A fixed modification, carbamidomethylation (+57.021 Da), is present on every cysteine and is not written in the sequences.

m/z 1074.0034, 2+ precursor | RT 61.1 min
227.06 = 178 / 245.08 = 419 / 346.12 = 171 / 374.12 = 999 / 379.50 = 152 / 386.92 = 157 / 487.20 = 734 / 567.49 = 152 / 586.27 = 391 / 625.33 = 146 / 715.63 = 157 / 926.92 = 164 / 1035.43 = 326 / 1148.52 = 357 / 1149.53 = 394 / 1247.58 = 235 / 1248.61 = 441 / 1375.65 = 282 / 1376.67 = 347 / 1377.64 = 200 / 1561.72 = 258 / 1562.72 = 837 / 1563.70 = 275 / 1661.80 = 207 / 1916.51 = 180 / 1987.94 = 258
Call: (ac)-SDEIVWQVINQSFCSHR 0.99
Molecular formula: C93H139N27O30S; Theoretical neutral mass: 2145.9902 Da; Explained intensity: 56%; Organism: Saccharomyces cerevisiae; Observed mass: 2145.992 Da; Order not fixed by the main ion series: S1-D2, N10-R17
Assigned peaks:
- y8, 1035.43
- y9 +I, 1148.52
- y10 +V, 1247.58
- y11 +Q, 1375.65
- y12 +W, 1561.72
- b2 +(ac)-SD, 245.08
- b3 +E, 374.12
- b4 +I, 487.20
- b5 +V, 586.27
- b2-H2O, 227.06
- a3, 346.12
- y9 isotope, 1149.53

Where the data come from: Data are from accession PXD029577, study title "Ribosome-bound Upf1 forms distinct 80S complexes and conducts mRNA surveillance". Sampled organism(s): Saccharomyces cerevisiae. Recorded for this sample: method: Orbitrap Fusion Lumos, C-terminal FLAG tag dataset. Peptides were generated by digestion with trypsin.